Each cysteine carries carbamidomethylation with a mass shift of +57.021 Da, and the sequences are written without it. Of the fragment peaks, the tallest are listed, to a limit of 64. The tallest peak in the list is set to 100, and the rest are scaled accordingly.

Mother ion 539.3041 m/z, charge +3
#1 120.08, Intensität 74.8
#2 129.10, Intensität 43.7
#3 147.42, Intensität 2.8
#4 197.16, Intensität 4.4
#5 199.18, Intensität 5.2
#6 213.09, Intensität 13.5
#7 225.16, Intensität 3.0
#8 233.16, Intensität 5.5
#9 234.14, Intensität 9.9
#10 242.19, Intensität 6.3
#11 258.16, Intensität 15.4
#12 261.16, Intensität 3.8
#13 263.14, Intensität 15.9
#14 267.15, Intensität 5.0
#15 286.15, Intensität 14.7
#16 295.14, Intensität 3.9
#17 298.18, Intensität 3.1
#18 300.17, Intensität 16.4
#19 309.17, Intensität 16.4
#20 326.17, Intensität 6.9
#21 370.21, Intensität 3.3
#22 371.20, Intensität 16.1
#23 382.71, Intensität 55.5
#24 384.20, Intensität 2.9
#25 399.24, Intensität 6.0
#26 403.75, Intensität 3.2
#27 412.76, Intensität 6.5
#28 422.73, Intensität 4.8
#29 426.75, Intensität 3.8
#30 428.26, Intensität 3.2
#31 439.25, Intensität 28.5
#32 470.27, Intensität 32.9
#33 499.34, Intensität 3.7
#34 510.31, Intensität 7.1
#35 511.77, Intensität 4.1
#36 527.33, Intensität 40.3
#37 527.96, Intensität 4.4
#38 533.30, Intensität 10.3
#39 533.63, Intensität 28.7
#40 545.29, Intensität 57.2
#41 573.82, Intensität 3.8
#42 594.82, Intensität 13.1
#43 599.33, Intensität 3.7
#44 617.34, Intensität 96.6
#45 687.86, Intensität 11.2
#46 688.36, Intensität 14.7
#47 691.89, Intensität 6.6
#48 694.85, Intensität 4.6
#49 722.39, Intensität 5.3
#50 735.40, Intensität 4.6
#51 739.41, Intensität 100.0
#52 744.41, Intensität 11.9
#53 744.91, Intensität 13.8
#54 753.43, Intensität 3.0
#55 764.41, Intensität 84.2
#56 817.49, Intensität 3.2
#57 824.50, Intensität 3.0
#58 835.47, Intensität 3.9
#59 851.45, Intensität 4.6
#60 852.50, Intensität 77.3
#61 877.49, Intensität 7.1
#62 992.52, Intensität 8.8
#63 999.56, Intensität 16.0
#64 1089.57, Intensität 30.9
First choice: KIWVPDIFFVHSK [almost certain, 99%]
PTMs: none; Elemental formula: C81H118N18O17; Bond coverage: 12 of 12; Neutral mass: 1614.890 Da; Residues the ladder does not order: none
Fragment ions:
120.08: immonium F
129.10: y1-H2O
213.09: internal-PD
225.16: b2-NH3
233.16: internal-IF-CO
234.14: y2
242.19: b2
258.16: internal-WV-CO
261.16: internal-IF
267.15: internal-FF-CO
286.15: internal-WV
295.14: internal-FF
300.17: y5-H2O²⁺
309.17: y5²⁺
326.17: internal-PDI
370.21: b6²⁺
371.20: y3
382.71: y6²⁺
384.20: internal-FVH
399.24: internal-IWV
426.75: b7²⁺
428.26: b3
439.25: y7²⁺
470.27: y4
499.34: a4
510.31: b4-NH3
527.33: b4
533.30: parent-H2O³⁺
533.63: parent-NH3³⁺
545.29: y9²⁺
573.82: b9²⁺
594.82: y10²⁺
599.33: y5-H2O
617.34: y5
687.86: y11²⁺
688.36: y11²⁺ 13C
691.89: b11²⁺
722.39: b6-NH3
735.40: b12²⁺
739.41: b6
744.41: y12²⁺
744.91: y12²⁺ 13C
764.41: y6
824.50: a7
835.47: b7-NH3
852.50: b7
877.49: y7
992.52: y8
999.56: b8
1089.57: y9

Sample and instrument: Sample conditions: run type: standard. Fragmentation: HCD. Origin: chemical peptide synthesis.